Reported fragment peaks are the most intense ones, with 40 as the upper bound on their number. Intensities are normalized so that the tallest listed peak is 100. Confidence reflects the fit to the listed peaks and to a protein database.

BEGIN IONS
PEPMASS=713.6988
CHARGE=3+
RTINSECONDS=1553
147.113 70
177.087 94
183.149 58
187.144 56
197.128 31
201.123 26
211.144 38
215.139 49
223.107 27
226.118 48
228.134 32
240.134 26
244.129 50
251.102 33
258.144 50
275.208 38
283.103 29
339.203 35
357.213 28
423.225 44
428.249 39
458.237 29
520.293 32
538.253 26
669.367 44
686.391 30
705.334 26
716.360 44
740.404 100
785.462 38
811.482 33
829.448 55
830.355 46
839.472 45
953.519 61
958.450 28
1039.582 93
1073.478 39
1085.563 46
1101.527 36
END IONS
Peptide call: INRDVAAVNIDKYEDFEK
Assignment confidence: high
Competing matches: none
Modifications: none; Elemental formula: C94H147N25O32; Calculated monoisotopic mass: 2138.0644 Da; Matched intensity: 37%; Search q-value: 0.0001; Organism: Roseburia intestinalis; Observed mass: 2138.075 Da
Fragment assignments:
147.113 y1
228.134 b2
258.144 y2-H2O
357.213 internal IDK
423.225 y3
538.253 y4
669.367 b6
740.404 b7
811.482 a8
830.355 y6
839.472 b8
953.519 b9
958.450 y7
1073.478 y8

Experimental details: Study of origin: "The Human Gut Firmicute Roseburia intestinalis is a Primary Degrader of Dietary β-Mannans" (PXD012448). In terms of species, the sample is from Roseburia intestinalis L1-82. Sample conditions: strain: L1-82; genome: PRJNA30005; medium: YCFA with 0.5% glucose; time: mid-exponential phase. The digesting enzyme was trypsin. Which instrument and fragmentation? Q Exactive and HCD.